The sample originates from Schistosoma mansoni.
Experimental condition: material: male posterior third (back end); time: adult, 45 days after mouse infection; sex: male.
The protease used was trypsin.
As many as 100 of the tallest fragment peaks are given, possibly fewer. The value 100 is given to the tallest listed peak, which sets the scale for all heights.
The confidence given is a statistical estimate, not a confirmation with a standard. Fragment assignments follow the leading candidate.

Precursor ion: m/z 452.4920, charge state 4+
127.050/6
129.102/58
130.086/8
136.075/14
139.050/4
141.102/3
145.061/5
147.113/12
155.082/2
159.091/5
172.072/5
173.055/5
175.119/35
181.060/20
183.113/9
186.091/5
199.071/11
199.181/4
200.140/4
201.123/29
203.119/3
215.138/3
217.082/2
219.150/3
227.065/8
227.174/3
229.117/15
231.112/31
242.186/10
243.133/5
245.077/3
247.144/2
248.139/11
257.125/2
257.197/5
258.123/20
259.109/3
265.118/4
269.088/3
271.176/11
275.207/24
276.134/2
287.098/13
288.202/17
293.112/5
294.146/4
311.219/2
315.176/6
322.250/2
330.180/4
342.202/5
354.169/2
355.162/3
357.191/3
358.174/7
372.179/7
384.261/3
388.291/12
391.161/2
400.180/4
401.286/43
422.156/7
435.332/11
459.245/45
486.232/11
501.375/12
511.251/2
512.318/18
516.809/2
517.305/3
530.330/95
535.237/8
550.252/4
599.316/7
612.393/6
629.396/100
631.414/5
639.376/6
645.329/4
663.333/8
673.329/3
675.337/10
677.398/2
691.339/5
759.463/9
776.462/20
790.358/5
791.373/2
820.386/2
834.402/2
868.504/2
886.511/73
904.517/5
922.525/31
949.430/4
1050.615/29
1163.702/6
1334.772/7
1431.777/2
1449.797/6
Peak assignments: 129.10 is y1-H2O, 130.09 is y1-NH3, 136.08 is immonium Y, 147.11 is y1, 217.08 is a2, 227.07 is b2-H2O, 245.08 is b2, 257.20 is y2-H2O, 275.21 is y2, 388.29 is y3, 501.38 is y4, 516.81 is y8-H2O++, 517.31 is y8-NH3++, 639.38 is y10++, 759.46 is y6, 904.52 is y7-H2O, 922.53 is y7, 1050.62 is y8, 1163.70 is y9, 1334.77 is y11, 1431.78 is y12-H2O, 1449.80 is y12
Possible peptides:
1. EDLDGNIKYEELIKK	99%
Modified residues: none
Formula: C80H131N19O28
Calculated monoisotopic mass: 1805.9411 Da
Backbone bonds with an ion: 12 of 14
Source protein: Putative myosin light chain 1 (A0A3Q0KF84)
Measured neutral mass: 1805.939 Da
Residues whose order the peaks leave open: E1-D2